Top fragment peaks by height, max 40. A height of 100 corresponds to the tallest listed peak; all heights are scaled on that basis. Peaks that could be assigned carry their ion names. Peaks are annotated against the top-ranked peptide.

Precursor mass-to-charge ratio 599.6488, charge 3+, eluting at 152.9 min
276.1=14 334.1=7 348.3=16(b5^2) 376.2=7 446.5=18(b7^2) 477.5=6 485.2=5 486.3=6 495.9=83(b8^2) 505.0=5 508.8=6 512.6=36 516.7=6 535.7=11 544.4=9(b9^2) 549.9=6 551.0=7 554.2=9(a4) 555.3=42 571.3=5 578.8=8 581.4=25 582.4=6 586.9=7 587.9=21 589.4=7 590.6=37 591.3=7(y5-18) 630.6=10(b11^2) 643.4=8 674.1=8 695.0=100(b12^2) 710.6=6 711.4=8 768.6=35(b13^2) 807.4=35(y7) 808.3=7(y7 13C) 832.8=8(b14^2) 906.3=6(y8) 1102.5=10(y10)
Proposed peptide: [TMT6plex]-HGGTIPVVPTAEFQD (99%)
Error: -3.4 ppm | Intensity explained: 53% | Cleavages seen: 8 of 14 | Source protein: Glutamate dehydrogenase 1, mitochondrial (Glud1, P10860) | Measured neutral mass: 1795.925 Da | Peptide ends: one end was not made by the enzyme | Residues the ladder does not order: H1-I5, P6-V7, T10-A11

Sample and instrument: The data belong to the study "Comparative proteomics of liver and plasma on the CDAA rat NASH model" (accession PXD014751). The sample analysed here came from Rattus norvegicus. Conditions of this sample: strain: Han Wistar (RjHan:WI); time: 12 weeks on diet; diet: CDAA and CSAA animals mixed in one TMT plex. Protease: trypsin. Tandem mass spectra were obtained on Orbitrap Fusion Lumos by means of CID fragmentation. The fragment scans are low resolution (about ±0.5 m/z).